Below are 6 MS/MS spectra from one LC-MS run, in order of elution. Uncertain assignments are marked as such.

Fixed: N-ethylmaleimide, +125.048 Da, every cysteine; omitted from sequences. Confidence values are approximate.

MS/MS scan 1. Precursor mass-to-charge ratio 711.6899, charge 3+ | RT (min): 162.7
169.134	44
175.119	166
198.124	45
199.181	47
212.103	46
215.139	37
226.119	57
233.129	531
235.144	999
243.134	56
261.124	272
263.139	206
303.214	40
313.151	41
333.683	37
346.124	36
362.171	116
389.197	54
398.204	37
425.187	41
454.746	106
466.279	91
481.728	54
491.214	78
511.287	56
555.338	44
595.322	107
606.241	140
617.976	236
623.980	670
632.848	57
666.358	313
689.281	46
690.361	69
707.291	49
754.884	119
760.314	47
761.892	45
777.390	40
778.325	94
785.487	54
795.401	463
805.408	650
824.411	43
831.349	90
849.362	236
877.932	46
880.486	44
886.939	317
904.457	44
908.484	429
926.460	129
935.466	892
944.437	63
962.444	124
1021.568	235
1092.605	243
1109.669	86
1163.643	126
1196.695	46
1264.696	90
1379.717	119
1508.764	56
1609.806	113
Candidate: YVPYTEDTAALLEAEYKR picked at isotope +1
Confidence in the match: 99%
Also possible: none
Molecular formula: C97H146N22O32 | Explained intensity: 83% | Taxon: Drosophila melanogaster | Neutral mass: 2132.048 Da (M+1 peak) | Order taken from the database: Y1-V2
Labelled peaks:
  175.119 y1
  215.139 internal LE-CO
  233.129 internal PY-CO
  235.144 a2
  243.134 internal LE
  261.124 internal PY
  263.139 b2
  303.214 y2
  333.683 y5++
  346.124 internal TED
  362.171 internal PYT
  389.197 y6-H2O++
  398.204 y6++
  454.746 y7++
  466.279 y3
  491.214 internal PYTE
  511.287 y8++
  595.322 y4
  606.241 internal PYTED
  623.980 y16+++
  632.848 y11++
  666.358 y5
  690.361 y12++
  707.291 internal PYTEDT
  754.884 y13++
  777.390 y6-H2O
  795.401 y6
  805.408 y14++
  877.932 y15-H2O++
  886.939 y15++
  908.484 y7
  926.460 y16-H2O++
  935.466 y16++
  1021.568 y8
  1092.605 y9
  1163.643 y10
  1264.696 y11
  1379.717 y12
  1508.764 y13
  1609.806 y14

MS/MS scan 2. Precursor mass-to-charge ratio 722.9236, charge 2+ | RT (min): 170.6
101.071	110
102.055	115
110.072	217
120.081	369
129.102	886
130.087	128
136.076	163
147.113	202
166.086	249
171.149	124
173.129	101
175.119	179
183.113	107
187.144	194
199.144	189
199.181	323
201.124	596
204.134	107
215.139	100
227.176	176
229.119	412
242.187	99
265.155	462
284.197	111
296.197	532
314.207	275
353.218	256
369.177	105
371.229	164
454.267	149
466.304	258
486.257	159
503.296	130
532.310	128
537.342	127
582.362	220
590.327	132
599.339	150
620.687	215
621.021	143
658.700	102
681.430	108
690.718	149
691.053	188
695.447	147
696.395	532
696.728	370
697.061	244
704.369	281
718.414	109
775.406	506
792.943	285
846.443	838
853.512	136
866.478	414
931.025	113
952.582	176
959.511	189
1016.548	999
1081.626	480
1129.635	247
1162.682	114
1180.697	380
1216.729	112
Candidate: ISILGLAANSAGVTR picked at isotope +2
Confidence in the match: 99%
Also possible: none
Molecular formula: C62H111N19O20 | Explained intensity: 35% | Taxon: Drosophila melanogaster | Neutral mass: 1443.833 Da (M+2 peak) | Order taken from the database: I1-S2, G5-L6, A11-T14
Labelled peaks:
  173.129 a2
  175.119 y1
  183.113 b2-H2O
  201.124 b2
  284.197 internal ILG
  296.197 b3-H2O
  314.207 b3
  371.229 internal SILG
  466.304 b5-H2O
  503.296 y5
  590.327 y6
  704.369 y7
  775.406 y8
  846.443 y9
  853.512 b9
  1016.548 y11
  1129.635 y12

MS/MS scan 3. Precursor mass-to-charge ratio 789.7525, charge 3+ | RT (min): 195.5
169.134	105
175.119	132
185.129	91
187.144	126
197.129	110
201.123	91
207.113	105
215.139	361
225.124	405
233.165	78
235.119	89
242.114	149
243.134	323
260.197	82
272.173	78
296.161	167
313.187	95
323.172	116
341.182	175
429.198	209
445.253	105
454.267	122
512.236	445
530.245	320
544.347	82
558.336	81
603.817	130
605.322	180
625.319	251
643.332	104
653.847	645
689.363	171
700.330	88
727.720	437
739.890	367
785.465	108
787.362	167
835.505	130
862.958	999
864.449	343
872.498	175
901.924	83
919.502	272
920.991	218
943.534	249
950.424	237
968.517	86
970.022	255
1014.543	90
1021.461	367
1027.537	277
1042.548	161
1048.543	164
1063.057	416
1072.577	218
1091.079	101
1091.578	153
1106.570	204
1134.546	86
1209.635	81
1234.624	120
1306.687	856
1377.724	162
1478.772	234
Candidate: (ac)-ISADTIFVTAPHEASGGIIGVNR
Confidence in the match: 85%
Also possible: none
Molecular formula: C104H167N29O34 | Explained intensity: 66% | Taxon: Drosophila melanogaster | Neutral mass: 2366.236 Da | Order taken from the database: F7-V8, G16-I18, G20-N22
Labelled peaks:
  175.119 y1
  201.123 internal VT
  215.139 a2
  225.124 b2-H2O
  235.119 internal PH
  243.134 b2
  296.161 b3-H2O
  429.198 b4
  445.253 y4
  512.236 b5-H2O
  530.245 b5
  558.336 y5
  605.322 y12++
  625.319 b6-H2O
  643.332 b6
  653.847 y13++
  689.363 y14++
  739.890 y15++
  785.465 y8
  862.958 y17++
  872.498 y9
  919.502 y18++
  943.534 y10
  970.022 y19++
  1027.537 y20++
  1063.057 y21++
  1072.577 y11
  1106.570 y22++
  1209.635 y12
  1306.687 y13
  1377.724 y14
  1478.772 y15

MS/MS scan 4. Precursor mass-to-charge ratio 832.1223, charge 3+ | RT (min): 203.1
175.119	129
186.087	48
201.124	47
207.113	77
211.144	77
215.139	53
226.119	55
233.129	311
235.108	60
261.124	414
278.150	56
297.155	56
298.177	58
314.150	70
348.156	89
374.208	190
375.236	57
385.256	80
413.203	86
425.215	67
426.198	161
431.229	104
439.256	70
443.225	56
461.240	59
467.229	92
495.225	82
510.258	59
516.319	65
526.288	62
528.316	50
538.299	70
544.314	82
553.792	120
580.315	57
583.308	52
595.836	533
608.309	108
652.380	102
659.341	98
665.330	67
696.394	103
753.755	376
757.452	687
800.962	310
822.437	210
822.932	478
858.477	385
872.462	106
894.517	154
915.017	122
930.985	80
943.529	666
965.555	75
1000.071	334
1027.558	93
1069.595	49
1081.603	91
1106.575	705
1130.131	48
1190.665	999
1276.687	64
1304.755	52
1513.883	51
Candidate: FSPYLGIDSPLLPQAHPTAISIR picked at isotope +1
Confidence in the match: 99%
Also possible: none
Molecular formula: C116H181N29O32 | Explained intensity: 72% | Taxon: Drosophila melanogaster | Neutral mass: 2493.345 Da (M+1 peak) | Order taken from the database: F1-S2, P10-L11, P13-Q14, P17-I20, S21-I22
Labelled peaks:
  175.119 y1
  201.124 internal IS
  207.113 a2
  211.144 internal PL
  226.119 internal PQ
  233.129 internal PY-CO
  235.108 b2
  261.124 internal PY
  297.155 internal PQA
  298.177 internal SPL
  314.150 b3-H2O
  348.156 internal SPY
  374.208 internal PYL
  375.236 y3
  413.203 internal IDSP
  431.229 internal PYLG
  461.240 internal SPYL
  467.229 a4
  495.225 b4
  538.299 y10-H2O++
  544.314 internal PYLGI
  580.315 a5
  595.836 y11++
  608.309 b5
  652.380 y12++
  659.341 internal PYLGID
  665.330 b6
  753.755 y21+++
  757.452 y7
  800.962 y15++
  858.477 y16++
  894.517 y8
  915.017 y17++
  943.529 y18++
  965.555 y9
  1000.071 y19++
  1081.603 y20++
  1130.131 y21++
  1190.665 y11
  1513.883 y14

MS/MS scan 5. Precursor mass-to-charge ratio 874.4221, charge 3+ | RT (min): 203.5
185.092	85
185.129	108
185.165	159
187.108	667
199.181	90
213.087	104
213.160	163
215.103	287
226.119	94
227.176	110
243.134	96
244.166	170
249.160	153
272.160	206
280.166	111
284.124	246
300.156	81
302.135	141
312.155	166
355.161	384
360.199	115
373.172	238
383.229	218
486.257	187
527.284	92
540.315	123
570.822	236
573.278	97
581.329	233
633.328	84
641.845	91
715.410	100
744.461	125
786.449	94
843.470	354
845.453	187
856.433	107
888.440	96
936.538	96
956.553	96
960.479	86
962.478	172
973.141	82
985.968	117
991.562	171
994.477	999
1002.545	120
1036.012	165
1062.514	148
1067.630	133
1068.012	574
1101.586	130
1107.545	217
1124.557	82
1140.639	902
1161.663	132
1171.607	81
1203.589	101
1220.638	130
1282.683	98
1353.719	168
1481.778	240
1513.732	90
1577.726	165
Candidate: DVSALFPDVVNCM(ox)QTDNLELKK picked at isotope +1
Confidence in the match: 90%
Also possible: none
Molecular formula: C113H182N28O39S2 | Explained intensity: 45% | Taxon: Drosophila melanogaster | Neutral mass: 2620.244 Da (M+1 peak) | Order taken from the database: D1-V2, P7-D8, N11-D16, N17-K22
Labelled peaks:
  187.108 a2
  215.103 b2
  272.160 internal SAL
  284.124 b3-H2O
  302.135 b3
  312.155 internal PDV
  355.161 b4-H2O
  373.172 b4
  486.257 b5
  633.328 b6
  744.461 y6
  856.433 y14-CH4SO++
  888.440 y14++
  962.478 y16-CH4SO++
  985.968 y16-NH3++
  994.477 y16++
  1036.012 y17-CH4SO++
  1068.012 y17++
  1124.557 y18++
  1203.589 y20++
  1513.732 y12-CH4SO
  1577.726 y12

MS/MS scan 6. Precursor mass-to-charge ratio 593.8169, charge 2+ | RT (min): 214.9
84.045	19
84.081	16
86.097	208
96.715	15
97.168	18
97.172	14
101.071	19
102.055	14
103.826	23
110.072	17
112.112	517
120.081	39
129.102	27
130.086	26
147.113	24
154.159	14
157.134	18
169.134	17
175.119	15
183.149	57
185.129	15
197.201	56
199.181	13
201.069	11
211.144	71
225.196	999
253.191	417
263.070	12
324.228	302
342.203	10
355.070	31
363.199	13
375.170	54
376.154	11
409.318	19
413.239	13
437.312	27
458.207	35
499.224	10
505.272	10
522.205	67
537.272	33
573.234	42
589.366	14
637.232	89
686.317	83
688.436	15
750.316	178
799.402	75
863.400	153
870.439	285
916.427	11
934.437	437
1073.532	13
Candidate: unknown
Neutral mass: 1185.619 Da

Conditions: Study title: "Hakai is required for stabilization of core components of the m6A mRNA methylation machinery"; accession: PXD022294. The sample was taken from Drosophila melanogaster. S2R+ cells depleted by dsRNA over 6 days, MG132 for 6 h before RIPA lysis; SILAC heavy/light lysates mixed 1:1, in-gel trypsin digestion, C18 StageTips; LC-MS/MS on Q Exactive Plus, MaxQuant quantification. The sample: strain: S2R+; material: cells; genotype: control knockdown (lacZ dsRNA). The enzyme used for digestion was trypsin. The fragmentation method was HCD, and the measurements were made on Q Exactive Plus.